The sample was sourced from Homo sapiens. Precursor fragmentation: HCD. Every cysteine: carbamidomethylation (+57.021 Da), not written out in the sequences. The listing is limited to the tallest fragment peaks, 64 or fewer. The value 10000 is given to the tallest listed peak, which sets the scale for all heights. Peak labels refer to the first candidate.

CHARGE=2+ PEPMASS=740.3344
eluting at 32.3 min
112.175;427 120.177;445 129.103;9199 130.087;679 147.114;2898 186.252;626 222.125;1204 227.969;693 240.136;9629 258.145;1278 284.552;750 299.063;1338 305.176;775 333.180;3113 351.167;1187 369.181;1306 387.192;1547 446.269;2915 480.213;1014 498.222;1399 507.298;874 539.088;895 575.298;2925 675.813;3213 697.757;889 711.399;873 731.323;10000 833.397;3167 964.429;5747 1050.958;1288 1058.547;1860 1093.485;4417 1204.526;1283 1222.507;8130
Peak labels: y1-H2O (129.103) | y1-NH3 (130.087) | y1 (147.114) | b2-H2O (240.136) | b2 (258.145) | y3 (333.180) | b3-H2O (369.181) | b3 (387.192) | y4 (446.269) | b4-H2O (498.222) | y5 (575.298) | y11++ (675.813) | prec-H2O++ (731.323) | y7 (833.397) | y8 (964.429) | y9 (1093.485) | b10 (1204.526) | y10 (1222.507)
Candidate: EKEEMEEELGEK [near certain]
Modified residues: none
Elemental formula: C60H98N14O27S
Intensity explained: 83%
From protein: Cingulin (CGN, Q9P2M7)